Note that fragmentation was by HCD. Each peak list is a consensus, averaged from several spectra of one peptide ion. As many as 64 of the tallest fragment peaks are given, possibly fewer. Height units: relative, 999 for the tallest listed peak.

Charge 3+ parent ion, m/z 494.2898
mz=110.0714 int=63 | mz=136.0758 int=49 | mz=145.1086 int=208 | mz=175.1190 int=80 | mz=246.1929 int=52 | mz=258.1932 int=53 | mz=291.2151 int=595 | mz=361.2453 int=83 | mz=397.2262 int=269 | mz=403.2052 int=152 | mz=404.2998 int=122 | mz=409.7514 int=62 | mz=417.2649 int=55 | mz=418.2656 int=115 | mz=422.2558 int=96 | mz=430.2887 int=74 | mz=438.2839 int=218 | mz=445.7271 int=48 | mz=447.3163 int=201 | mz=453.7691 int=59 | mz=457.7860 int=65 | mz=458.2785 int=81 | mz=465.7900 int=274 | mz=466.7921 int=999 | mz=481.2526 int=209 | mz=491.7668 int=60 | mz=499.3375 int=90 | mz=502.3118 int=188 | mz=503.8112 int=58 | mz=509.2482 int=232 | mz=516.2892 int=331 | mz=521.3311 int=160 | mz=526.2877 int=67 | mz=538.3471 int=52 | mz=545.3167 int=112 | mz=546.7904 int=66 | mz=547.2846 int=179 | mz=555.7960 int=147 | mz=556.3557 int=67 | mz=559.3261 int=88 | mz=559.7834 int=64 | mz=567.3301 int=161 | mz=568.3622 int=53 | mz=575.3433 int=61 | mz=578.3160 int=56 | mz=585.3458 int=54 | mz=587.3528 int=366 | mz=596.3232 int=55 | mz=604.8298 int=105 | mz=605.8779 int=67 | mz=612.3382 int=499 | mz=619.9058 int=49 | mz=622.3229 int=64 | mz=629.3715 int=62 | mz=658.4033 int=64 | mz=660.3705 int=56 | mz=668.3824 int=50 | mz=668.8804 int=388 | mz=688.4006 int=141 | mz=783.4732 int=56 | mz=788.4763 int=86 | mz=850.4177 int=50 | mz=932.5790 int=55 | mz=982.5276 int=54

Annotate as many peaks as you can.
y1 +K(+144.10) (291.2151); y2 +R (447.3163); y6 (982.5276); y6^2 (491.7668); y7^2 +Q (555.7960); y8^2 +L (612.3382); b1 +(+144.10)-I (258.1932); b3 +LQ (499.3375); y2-17 (430.2887); y3-17 (545.3167); y4-17 (658.4033); y7-18^2 (546.7904); y7-17^2 (547.2846); whole tag (145.1086)

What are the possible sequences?
#1 (+144.10)-ILQC(+57.02)FLDRK(+144.10), very strong, 99%

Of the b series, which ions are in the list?
b1 and b3.